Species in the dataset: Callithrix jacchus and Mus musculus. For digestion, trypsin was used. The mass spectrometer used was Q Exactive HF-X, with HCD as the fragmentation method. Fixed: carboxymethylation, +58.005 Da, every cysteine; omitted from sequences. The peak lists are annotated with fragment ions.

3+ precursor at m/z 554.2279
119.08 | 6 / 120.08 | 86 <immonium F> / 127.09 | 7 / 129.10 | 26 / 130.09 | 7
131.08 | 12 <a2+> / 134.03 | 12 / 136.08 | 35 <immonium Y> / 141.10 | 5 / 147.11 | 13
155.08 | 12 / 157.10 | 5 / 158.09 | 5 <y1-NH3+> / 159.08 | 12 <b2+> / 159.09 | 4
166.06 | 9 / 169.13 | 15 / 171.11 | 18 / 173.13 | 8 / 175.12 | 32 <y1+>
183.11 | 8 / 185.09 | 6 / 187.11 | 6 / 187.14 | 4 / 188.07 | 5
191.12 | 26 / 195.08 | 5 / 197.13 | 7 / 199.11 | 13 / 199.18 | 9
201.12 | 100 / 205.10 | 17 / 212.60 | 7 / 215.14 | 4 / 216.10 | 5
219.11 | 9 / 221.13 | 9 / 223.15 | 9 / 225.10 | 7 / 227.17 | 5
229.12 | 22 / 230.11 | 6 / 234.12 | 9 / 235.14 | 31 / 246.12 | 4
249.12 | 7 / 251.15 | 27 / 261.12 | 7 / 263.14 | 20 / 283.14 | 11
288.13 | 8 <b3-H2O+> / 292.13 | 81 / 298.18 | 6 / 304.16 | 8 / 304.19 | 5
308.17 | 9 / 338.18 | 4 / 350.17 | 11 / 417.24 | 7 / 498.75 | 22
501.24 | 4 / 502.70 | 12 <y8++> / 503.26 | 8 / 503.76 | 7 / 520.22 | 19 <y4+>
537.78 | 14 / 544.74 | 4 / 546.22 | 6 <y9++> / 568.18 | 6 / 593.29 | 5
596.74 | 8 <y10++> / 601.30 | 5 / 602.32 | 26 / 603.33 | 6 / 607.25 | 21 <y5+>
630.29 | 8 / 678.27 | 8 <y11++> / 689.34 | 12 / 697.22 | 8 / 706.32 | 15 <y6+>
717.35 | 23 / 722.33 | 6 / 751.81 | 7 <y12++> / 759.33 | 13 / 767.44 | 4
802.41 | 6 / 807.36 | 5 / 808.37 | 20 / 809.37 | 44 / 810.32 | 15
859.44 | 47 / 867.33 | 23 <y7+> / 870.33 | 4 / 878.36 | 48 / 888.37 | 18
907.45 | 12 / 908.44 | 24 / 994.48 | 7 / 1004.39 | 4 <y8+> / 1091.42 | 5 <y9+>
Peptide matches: {"GTFYTSHCVSPSCR": 0.99}
Calculated mass: 1659.6657 Da; Intensity explained: 22%; Backbone bonds with an ion: 10 of 13; Protein: NAD-dependent protein deacetylase (SIRT2, U3F1Y5); Location: 188-201